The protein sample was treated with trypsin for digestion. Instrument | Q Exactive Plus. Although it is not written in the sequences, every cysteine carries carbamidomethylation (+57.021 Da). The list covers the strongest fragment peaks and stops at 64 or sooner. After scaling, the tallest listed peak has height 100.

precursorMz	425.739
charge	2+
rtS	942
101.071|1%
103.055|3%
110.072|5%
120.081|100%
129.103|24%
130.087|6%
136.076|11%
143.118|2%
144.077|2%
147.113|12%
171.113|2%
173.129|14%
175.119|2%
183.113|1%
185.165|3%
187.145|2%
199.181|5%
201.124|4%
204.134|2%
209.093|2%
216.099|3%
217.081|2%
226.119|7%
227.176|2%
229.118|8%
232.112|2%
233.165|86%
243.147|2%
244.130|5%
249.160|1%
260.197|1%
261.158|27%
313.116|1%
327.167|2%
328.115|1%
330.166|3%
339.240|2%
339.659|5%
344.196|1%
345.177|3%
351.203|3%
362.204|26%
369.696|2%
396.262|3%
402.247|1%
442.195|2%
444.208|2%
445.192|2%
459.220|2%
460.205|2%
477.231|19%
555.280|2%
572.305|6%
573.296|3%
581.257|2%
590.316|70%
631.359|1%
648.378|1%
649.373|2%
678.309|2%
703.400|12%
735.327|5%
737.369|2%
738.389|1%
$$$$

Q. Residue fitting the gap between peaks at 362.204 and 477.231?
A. Observed difference: 115.027. Matching residue: aspartate (D). Residue mass: 115.027.

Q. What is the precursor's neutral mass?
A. Evaluating 2 × (m/z − 1.00728) gives 849.463 Da.

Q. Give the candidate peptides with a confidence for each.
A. FIIDTNK
Est. probability: 99%

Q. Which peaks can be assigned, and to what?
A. 147.11 is y1 +K | 362.20 is y3 +TN | 477.23 is y4 +D | 703.40 is y6 +II | 261.16 is b2 +FI | 590.32 is b5 +IDT | 129.10 is y1-H2O | 130.09 is y1-NH3 | 244.13 is y2-NH3 | 344.20 is y3-H2O | 345.18 is y3-NH3 | 459.22 is y4-H2O | 460.21 is y4-NH3 | 243.15 is b2-H2O | 572.31 is b5-H2O | 233.17 is a2 | 199.18 is internal II-CO | 201.12 is internal ID-CO | 216.10 is internal TN | 217.08 is internal DT | 227.18 is internal II | 229.12 is internal ID | 330.17 is internal IDT | 444.21 is internal IDTN | 120.08 is immonium F

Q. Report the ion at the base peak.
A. m/z 120.081 = immonium F; the immonium ion of phenylalanine.

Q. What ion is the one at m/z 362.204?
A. The m/z 362.204 peak is y3, meaning the last 3 residues (TNK), charge 1+.

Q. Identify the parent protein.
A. ATP synthase F0 subunit b-like protein, putative (PF3D7_1125100, Q8IIB2), residues 473 to 479.

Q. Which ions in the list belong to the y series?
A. y1, y3, y4 and y6.